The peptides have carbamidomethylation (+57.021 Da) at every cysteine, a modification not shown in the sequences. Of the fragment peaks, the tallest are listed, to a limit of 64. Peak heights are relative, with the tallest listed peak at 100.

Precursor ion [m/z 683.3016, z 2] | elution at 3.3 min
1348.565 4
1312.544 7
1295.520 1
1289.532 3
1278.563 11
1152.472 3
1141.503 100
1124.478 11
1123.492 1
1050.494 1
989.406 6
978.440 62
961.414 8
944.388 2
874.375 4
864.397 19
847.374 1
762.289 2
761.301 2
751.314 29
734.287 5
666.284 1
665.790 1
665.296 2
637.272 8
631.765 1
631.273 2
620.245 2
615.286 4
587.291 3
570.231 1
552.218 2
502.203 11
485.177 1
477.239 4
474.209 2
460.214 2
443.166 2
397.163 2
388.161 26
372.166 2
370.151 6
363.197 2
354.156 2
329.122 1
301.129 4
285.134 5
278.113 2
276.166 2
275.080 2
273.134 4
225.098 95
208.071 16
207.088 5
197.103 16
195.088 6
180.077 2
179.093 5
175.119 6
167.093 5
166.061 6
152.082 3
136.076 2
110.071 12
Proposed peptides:
#1 SHYNINCNSTR - 0.99
PTMs: only the fixed ones | Monoisotopic mass: 1364.5891 Da | Share of listed intensity explained: 82% | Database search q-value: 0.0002 | Residues whose order the peaks leave open: none
What each peak is: 175.119 (y1), 276.166 (y2), 363.197 (y3), 477.239 (y4), 637.272 (y5), 751.314 (y6), 864.397 (y7), 978.440 (y8), 1141.503 (y9), 1278.563 (y10), 225.098 (b2), 388.161 (b3), 502.203 (b4), 615.286 (b5), 460.214 (y4-NH3), 620.245 (y5-NH3), 734.287 (y6-NH3), 847.374 (y7-NH3), 961.414 (y8-NH3), 1123.492 (y9-H2O), 1124.478 (y9-NH3), 631.273 (y10-NH3²⁺), 207.088 (b2-H2O), 370.151 (b3-H2O), 485.177 (b4-NH3), 197.103 (a2), 474.209 (a4), 587.291 (a5), 273.134 (int. HY-CO), 275.080 (int. NC), 278.113 (int. YN), 301.129 (int. HY), 110.071 (imm H), 136.076 (imm Y)

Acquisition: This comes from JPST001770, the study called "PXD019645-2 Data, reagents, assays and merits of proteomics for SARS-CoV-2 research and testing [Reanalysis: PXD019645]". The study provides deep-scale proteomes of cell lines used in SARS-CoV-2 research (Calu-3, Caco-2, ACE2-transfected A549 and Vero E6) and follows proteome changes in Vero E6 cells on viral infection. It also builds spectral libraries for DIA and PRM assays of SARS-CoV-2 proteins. Protein digestion was performed with trypsin. The instrument was Orbitrap Fusion Lumos.